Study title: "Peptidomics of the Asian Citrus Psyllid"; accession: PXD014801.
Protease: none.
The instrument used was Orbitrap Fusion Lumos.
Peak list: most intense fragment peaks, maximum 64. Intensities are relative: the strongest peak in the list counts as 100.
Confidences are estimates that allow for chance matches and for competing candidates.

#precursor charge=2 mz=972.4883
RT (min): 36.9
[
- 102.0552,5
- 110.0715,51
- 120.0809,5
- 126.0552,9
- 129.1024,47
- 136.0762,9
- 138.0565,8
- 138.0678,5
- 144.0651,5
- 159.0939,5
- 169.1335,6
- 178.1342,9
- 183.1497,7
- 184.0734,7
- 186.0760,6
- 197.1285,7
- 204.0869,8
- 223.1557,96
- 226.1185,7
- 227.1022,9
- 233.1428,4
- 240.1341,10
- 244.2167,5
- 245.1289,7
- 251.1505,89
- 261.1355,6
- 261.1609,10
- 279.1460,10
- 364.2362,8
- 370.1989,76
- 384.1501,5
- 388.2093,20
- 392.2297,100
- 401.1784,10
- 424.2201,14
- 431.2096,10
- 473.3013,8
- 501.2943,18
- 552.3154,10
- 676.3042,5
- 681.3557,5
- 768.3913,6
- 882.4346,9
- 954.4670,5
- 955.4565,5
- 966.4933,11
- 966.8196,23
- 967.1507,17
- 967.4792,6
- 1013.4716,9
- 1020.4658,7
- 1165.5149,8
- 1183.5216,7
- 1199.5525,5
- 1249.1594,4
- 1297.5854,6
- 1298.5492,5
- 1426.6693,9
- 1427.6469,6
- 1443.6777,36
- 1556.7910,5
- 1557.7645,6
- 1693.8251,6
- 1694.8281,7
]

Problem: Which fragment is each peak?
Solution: 424.2201 is y3+ +YNK | 552.3154 is y4+ +K | 681.3557 is y5+ +E | 768.3913 is y6+ +S | 882.4346 is y7+ +N | 1013.4716 is y8+ +M | 1199.5525 is y9+ +W | 1443.6777 is y11+ +PF | 1693.8251 is y13+ +HL | 251.1505 is b2+ +HI | 388.2093 is b3+ +H | 501.2943 is b4+ +L | 129.1024 is y1-H2O+ | 233.1428 is b2-H2O+ | 370.1989 is b3-H2O+ | 223.1557 is a2+ | 473.3013 is a4+ | 245.1289 is int PF | 364.2362 is int IHL | 431.2096 is int PFW | 102.0552 is imm. E | 110.0715 is imm. H | 120.0809 is imm. F | 136.0762 is imm. Y | 159.0939 is imm. W | 1694.8281 is y13+ M+1

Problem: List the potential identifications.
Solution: HIHLPFWMNSEKYNK [99%]

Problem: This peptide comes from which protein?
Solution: Allergen Cr-PI (LOC103514781, A0A1S4EI64), residues 237 to 251.